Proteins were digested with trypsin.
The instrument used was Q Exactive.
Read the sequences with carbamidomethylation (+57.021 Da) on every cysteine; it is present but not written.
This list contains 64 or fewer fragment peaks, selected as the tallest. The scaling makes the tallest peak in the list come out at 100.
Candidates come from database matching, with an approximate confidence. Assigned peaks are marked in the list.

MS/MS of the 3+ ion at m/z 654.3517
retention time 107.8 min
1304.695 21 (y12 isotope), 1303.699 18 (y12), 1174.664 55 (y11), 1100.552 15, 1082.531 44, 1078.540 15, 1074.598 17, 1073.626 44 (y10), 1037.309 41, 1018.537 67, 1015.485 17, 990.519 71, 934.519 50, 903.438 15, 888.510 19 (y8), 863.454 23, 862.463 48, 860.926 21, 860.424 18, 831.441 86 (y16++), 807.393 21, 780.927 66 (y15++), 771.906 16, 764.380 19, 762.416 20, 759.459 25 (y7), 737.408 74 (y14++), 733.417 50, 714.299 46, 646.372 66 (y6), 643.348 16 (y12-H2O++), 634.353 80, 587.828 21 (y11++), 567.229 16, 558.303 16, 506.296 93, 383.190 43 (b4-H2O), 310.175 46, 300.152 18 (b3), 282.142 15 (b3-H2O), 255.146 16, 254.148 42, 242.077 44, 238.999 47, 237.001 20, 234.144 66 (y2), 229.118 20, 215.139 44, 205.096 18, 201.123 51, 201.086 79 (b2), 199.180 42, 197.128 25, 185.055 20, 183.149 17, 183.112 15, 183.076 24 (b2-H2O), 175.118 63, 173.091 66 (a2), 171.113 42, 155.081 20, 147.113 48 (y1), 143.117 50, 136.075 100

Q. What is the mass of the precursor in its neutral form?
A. First m/z − 1.00728, then × 3: 1960.033 Da.

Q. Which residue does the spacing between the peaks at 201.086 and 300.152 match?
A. Spacing 99.066 -> valine (V), residue mass 99.068.

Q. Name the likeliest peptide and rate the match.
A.
1. EAVTSGLETGKEIGELLSK	0.99

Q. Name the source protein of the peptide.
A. Uncharacterized protein (MEDL_31903, A0A8S3SAZ6), residues 3 to 21.